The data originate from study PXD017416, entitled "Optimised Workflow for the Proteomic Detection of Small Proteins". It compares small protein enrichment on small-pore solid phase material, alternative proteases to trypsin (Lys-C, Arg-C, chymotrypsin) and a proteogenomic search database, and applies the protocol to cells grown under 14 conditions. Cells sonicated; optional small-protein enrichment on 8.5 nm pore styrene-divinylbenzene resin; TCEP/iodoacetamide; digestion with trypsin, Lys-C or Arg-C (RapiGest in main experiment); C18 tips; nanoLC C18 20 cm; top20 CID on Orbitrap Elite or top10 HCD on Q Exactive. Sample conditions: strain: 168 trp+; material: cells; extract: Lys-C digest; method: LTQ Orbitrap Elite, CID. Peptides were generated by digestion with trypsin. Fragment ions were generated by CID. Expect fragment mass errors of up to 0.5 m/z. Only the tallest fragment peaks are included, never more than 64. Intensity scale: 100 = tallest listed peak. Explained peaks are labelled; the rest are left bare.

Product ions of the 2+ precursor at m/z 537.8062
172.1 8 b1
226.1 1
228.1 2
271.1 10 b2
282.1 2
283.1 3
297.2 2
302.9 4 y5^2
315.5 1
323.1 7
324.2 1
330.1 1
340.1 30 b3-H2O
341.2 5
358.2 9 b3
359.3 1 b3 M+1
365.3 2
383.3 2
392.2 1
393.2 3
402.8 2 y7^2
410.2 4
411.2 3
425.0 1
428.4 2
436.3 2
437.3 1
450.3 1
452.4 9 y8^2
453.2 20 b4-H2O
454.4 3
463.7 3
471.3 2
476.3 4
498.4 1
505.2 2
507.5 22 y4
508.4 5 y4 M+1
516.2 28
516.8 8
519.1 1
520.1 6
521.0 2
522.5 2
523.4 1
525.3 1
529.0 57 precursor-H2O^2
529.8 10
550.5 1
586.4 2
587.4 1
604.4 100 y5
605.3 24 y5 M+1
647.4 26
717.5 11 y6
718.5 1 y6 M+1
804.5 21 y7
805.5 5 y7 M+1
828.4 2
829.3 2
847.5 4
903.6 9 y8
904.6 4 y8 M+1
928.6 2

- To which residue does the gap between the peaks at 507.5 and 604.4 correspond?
  It works out to 96.9, which fits proline (P) (residue mass 97.1).

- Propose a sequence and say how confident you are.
    [Carbamyl]-QVSIPGFRK: high, 90%